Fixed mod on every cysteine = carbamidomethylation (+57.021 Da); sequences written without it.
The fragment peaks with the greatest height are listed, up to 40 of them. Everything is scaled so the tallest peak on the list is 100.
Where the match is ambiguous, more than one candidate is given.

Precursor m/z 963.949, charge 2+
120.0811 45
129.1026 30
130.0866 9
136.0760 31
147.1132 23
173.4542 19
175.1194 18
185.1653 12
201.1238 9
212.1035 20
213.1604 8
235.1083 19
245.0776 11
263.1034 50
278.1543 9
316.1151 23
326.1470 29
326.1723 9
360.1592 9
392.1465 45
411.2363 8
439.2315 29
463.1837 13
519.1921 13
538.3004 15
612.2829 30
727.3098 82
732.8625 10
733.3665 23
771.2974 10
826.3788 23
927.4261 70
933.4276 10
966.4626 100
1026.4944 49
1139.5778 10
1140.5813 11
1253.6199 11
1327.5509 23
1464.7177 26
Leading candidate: FDEAPNNLVTVN(+0.98)GNYMK - 99%
Modifications: deamidation on N12 | Theoretical neutral mass: 1925.8829 Da | Intensity explained: 77% | Backbone bonds with an ion: 12 of 16 | Measured neutral mass: 1925.883 Da | Residues the ladder does not order: F1-D2, P5-N6, G13-Y15
Ion assignments: 120.0811 immonium F, 129.1026 y(1)-H2O, 130.0866 y(1)-NH3, 136.0760 immonium Y, 147.1132 y(1), 185.1653 int. LV-CO, 201.1238 int. VT, 212.1035 int. PN, 213.1604 int. LV, 235.1083 a(2), 245.0776 int. DE, 263.1034 b(2), 278.1543 y(2), 316.1151 int. DEA, 326.1470 int. PNN, 392.1465 b(3), 439.2315 int. PNNL, 463.1837 b(4), 538.3004 int. PNNLV, 612.2829 y(5), 727.3098 y(6), 732.8625 y(13)++, 771.2974 b(7)-NH3, 826.3788 y(7), 927.4261 y(8), 1026.4944 y(9), 1139.5778 y(10), 1140.5813 y(10) isotope, 1253.6199 y(11), 1464.7177 y(13)

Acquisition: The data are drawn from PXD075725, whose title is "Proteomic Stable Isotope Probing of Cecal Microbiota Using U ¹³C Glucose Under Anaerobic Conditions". Proteins were cut into peptides with trypsin. The instrument in this experiment was Orbitrap Fusion Lumos; ions were fragmented by HCD.